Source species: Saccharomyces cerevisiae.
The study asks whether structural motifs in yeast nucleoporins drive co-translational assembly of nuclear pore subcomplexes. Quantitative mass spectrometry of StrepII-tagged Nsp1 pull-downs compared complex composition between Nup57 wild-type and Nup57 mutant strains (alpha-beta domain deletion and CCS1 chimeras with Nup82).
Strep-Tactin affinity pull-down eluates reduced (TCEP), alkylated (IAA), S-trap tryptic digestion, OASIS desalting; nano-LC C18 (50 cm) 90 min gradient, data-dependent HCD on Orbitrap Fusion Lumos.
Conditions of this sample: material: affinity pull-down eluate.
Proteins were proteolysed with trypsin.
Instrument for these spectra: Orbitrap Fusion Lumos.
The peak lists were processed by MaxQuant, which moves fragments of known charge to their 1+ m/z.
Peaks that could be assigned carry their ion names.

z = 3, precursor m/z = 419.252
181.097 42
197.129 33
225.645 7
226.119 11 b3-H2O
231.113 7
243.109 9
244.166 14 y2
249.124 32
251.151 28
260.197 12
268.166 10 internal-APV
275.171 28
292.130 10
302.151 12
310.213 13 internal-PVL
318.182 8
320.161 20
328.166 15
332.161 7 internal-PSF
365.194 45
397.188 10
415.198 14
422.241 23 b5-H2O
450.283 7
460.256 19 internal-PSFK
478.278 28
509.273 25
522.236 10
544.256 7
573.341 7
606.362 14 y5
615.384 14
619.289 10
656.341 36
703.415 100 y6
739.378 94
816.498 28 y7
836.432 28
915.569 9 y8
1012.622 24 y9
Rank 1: ATAPVLPSFKPK
Reliability: 99%
Next best: none
Calculated mass: 1254.7336 Da | Protein match: Tyrosine-protein phosphatase 3 (PTP3, P40048) | Residues: 74-85 | Taxon: Saccharomyces cerevisiae